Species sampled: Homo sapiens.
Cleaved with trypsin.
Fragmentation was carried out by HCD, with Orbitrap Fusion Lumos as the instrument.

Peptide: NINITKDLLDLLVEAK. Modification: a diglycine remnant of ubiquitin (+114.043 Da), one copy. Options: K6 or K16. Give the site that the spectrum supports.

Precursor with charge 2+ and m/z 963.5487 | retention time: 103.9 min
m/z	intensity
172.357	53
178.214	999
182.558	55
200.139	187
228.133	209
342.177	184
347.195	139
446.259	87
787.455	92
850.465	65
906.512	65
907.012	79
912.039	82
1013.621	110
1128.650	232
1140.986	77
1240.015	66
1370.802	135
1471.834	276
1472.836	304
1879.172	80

The ion evidence from y(3) at 347.195, y(9) at 1013.621 and y(10) at 1128.650 matches a modified K6 and not a modification on K16. K6 is the site: NINITK(+114.04)DLLDLLVEAK.

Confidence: very strong
Fragment assignments: a(2) (200.139), b(2) (228.133), b(3) (342.177), y(3) (347.195), y(4) (446.259), y(7) (787.455), y(9) (1013.621), y(10) (1128.650), y(11) (1370.802), y(12) (1471.834), y(12)+i (1472.836)